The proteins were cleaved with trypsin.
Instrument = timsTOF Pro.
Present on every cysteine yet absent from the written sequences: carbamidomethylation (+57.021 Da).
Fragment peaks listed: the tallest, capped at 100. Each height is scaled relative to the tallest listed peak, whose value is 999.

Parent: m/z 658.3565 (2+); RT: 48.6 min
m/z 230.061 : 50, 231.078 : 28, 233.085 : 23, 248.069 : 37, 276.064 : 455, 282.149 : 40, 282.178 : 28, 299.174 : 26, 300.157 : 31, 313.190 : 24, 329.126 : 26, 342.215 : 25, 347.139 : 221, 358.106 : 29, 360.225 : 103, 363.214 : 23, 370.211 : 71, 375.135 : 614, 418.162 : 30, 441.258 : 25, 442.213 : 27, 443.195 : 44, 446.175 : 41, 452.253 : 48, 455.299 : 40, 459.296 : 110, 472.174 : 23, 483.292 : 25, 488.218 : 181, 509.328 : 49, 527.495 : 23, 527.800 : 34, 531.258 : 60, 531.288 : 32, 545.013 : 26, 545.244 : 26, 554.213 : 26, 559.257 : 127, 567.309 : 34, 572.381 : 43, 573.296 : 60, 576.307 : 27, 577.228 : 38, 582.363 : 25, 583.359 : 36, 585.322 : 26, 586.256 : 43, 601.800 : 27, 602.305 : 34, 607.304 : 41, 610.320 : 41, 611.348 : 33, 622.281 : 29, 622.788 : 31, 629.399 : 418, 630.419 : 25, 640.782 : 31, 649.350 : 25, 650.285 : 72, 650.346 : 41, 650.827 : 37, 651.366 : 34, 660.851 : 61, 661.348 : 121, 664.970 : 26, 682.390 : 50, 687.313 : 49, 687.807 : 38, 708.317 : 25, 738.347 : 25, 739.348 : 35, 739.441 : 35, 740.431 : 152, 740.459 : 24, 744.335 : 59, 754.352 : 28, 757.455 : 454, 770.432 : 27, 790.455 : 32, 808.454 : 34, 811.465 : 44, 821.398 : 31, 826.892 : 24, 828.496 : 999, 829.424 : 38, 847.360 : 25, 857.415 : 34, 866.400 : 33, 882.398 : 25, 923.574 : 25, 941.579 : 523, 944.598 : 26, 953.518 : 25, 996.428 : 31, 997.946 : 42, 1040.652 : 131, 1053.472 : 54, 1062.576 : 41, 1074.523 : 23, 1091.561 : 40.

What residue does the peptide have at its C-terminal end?
K, that is, lysine.

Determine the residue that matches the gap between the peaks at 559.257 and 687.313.
The gap comes to 128.056. The residue that fits is glutamine (Q), residue mass 128.059.

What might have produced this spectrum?
CDVIAQGIVAAAK (99%)

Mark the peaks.
a2+ at 248.069, b2+ at 276.064, int(QGI) at 299.174, int(IAQ) at 313.190, y4-H2O+ at 342.215, a3+ at 347.139, y4+ at 360.225, int(IAQG) at 370.211, b3+ at 375.135, y5+ at 459.296, b4+ at 488.218, a5+ at 531.258, b5+ at 559.257, y6+ at 572.381, y7+ at 629.399, p-H2O++ at 649.350, b6+ at 687.313, y8-NH3+ at 740.431, b7+ at 744.335, y8+ at 757.455, y9-NH3+ at 811.465, y9+ at 828.496, a8+ at 829.424, b8+ at 857.415, y10+ at 941.579, y11+ at 1040.652

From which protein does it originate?
Succinate--CoA ligase [ADP-forming] subunit beta, mitochondrial (EDS130_LOCUS8313, A0A813XL43, Adineta ricciae), residues 360 to 372; the same sequence is also encoded elsewhere (other genes: 3).

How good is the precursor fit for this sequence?
Compared with the calculated m/z (658.3556), the error amounts to +1.4 ppm.